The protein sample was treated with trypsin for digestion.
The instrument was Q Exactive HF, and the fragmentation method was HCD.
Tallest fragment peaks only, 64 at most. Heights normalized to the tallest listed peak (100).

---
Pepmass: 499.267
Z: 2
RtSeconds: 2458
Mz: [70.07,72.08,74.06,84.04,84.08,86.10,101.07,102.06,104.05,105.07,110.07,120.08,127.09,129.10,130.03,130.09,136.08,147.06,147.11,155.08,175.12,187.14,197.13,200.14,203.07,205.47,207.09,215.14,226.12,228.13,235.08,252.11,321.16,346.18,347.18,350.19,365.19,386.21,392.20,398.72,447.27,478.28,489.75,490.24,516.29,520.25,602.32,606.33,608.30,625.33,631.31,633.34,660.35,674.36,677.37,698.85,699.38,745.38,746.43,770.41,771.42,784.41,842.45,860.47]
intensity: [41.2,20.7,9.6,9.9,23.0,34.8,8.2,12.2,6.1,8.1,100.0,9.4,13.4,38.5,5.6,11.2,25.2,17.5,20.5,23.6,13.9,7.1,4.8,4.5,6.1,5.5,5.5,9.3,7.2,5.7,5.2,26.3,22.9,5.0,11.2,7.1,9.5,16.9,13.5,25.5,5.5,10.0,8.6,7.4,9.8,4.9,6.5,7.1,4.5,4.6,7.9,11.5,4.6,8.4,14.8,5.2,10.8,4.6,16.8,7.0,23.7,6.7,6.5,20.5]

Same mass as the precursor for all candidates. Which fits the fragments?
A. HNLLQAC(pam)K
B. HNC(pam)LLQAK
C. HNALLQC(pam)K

A
Matched b and y ions stand at 12 for A, 4 for B and 6 for C.

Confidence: 0.90
Assignments: Imm-Q-NH3 at 84.04 | Imm-K-NH3 at 84.08 | Imm-L/I at 86.10 | Imm-Q at 101.07 | Imm-H at 110.07 | y1-H2O+ at 129.10 | y1-NH3+ at 130.09 | y1+ at 147.11 | b2-NH3+ at 235.08 | b2+ at 252.11 | y2+ at 321.16 | b3-H2O+ at 347.18 | b3+ at 365.19 | y3+ at 392.20 | b4+ at 478.28 | y4+ at 520.25 | b5+ at 606.33 | y5+ at 633.34 | b6-NH3+ at 660.35 | b6+ at 677.37 | y6+ at 746.43 | y7+ at 860.47